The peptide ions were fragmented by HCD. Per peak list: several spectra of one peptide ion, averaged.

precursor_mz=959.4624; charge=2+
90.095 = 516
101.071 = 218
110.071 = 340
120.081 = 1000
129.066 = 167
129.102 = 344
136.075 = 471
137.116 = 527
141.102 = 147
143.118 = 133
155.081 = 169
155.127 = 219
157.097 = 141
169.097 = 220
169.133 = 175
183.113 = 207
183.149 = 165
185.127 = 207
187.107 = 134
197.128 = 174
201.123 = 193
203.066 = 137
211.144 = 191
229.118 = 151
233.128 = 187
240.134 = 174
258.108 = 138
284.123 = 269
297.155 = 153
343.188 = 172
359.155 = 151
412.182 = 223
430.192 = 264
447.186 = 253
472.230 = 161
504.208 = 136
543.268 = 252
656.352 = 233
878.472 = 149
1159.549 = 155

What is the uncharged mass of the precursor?
The value is 1916.910 Da, the product of (m/z − 1.00728) and 2.

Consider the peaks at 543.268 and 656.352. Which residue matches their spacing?
The peaks are 113.084 apart, matching leucine or isoleucine (L/I) with residue mass 113.084.

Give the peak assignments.
  155.127 y1
  343.188 y3
  472.230 y4
  543.268 y5
  656.352 y6
  1159.549 y11
  203.066 b2
  359.155 b4
  430.192 b5
  137.116 y1-H2O
  284.123 b3-H2O
  412.182 b5-H2O
  258.108 internal AEG
  447.186 internal PYAD
  136.075 Y immonium

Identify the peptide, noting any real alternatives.
DSVGAVVMGPYADLAEGMK[Label:13C(6)15N(2)] (confidence 99%)

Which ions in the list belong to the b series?
b2, b4 and b5.

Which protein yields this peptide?
ATP synthase subunit alpha (atpA, P0ABB0), residues 69 to 87.

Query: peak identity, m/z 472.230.
Ion y4 is the peak at m/z 472.230: the last 4 residues (EGMK), charge 1+.